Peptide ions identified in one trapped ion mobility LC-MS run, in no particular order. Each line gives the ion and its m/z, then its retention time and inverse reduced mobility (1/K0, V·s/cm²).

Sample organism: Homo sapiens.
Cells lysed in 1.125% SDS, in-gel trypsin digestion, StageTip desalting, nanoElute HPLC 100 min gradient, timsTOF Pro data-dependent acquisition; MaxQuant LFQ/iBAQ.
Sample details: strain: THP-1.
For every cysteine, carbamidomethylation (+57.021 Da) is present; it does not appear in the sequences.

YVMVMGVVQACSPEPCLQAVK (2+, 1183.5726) RT 76.7 min; 1/K0 = 1.300
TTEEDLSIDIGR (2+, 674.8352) RT 51.3 min; 1/K0 = 0.946
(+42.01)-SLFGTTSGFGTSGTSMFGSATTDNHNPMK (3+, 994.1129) RT 84.4 min; 1/K0 = 1.126
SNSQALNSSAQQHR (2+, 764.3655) RT 4.3 min; 1/K0 = 1.040
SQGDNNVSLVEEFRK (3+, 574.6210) RT 44.6 min; 1/K0 = 0.840
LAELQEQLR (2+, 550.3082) RT 34.9 min; 1/K0 = 0.866
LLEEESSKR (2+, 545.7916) RT 7.4 min; 1/K0 = 0.906
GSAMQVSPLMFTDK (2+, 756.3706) RT 69.3 min; 1/K0 = 1.016
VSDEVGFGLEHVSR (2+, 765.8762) RT 44.5 min; 1/K0 = 1.040
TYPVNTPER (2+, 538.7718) RT 16.5 min; 1/K0 = 0.837
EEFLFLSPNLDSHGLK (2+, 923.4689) RT 77.1 min; 1/K0 = 1.140
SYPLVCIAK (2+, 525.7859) RT 46.9 min; 1/K0 = 0.863
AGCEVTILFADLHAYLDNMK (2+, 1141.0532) RT 93.1 min; 1/K0 = 1.421
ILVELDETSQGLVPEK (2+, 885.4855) RT 70.1 min; 1/K0 = 1.112
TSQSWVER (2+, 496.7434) RT 14.6 min; 1/K0 = 0.814
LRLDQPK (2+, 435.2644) RT 10.1 min; 1/K0 = 0.825
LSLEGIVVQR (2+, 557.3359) RT 64.5 min; 1/K0 = 0.887
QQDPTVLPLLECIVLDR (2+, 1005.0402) RT 93.7 min; 1/K0 = 1.158
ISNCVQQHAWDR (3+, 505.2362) RT 18.6 min; 1/K0 = 0.822
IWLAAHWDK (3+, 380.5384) RT 50.3 min; 1/K0 = 0.751
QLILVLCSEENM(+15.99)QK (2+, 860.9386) RT 63.8 min; 1/K0 = 1.073
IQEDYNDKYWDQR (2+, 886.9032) RT 33.6 min; 1/K0 = 1.088
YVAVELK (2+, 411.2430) RT 27.4 min; 1/K0 = 0.793
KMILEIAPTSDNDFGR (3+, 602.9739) RT 61.4 min; 1/K0 = 0.824
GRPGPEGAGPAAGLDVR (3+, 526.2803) RT 27.8 min; 1/K0 = 0.881
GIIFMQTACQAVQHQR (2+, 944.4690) RT 57.4 min; 1/K0 = 1.189
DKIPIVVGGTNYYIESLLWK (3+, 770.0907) RT 88.9 min; 1/K0 = 0.898
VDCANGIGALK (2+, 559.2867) RT 27.4 min; 1/K0 = 0.868
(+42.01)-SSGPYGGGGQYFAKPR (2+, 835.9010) RT 34.2 min; 1/K0 = 1.173
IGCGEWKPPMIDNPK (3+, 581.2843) RT 52.0 min; 1/K0 = 0.843
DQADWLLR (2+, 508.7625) RT 61.0 min; 1/K0 = 0.841
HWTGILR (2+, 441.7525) RT 23.8 min; 1/K0 = 0.830
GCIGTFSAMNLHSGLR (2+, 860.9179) RT 57.5 min; 1/K0 = 1.144
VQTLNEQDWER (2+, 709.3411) RT 37.1 min; 1/K0 = 0.972
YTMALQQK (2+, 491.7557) RT 21.1 min; 1/K0 = 0.853
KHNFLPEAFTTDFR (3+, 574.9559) RT 61.7 min; 1/K0 = 0.792
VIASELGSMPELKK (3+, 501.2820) RT 49.7 min; 1/K0 = 0.817
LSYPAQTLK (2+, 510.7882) RT 30.3 min; 1/K0 = 0.853
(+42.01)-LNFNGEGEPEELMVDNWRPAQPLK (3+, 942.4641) RT 84.3 min; 1/K0 = 1.093
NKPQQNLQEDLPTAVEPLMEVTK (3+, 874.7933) RT 75.2 min; 1/K0 = 0.963
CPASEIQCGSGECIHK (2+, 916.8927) RT 17.3 min; 1/K0 = 1.120
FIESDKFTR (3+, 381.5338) RT 23.2 min; 1/K0 = 0.755
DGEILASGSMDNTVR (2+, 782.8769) RT 44.8 min; 1/K0 = 1.016
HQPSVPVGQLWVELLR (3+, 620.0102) RT 85.7 min; 1/K0 = 0.821
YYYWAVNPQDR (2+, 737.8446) RT 55.9 min; 1/K0 = 1.018
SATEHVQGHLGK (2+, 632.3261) RT 6.2 min; 1/K0 = 0.918
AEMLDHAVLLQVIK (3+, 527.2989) RT 73.1 min; 1/K0 = 0.799
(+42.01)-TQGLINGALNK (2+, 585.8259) RT 68.3 min; 1/K0 = 0.893
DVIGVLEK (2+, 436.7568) RT 48.2 min; 1/K0 = 0.771
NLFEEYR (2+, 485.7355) RT 41.7 min; 1/K0 = 0.823
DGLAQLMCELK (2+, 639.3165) RT 81.7 min; 1/K0 = 0.935
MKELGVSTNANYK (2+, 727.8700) RT 21.4 min; 1/K0 = 1.012
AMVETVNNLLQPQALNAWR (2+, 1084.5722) RT 84.9 min; 1/K0 = 1.205
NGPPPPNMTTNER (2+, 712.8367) RT 14.9 min; 1/K0 = 0.954
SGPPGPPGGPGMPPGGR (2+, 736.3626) RT 29.8 min; 1/K0 = 0.971
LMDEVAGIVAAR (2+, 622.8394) RT 63.6 min; 1/K0 = 0.930
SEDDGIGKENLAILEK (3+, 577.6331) RT 52.4 min; 1/K0 = 0.819
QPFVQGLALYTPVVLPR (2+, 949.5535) RT 86.7 min; 1/K0 = 1.209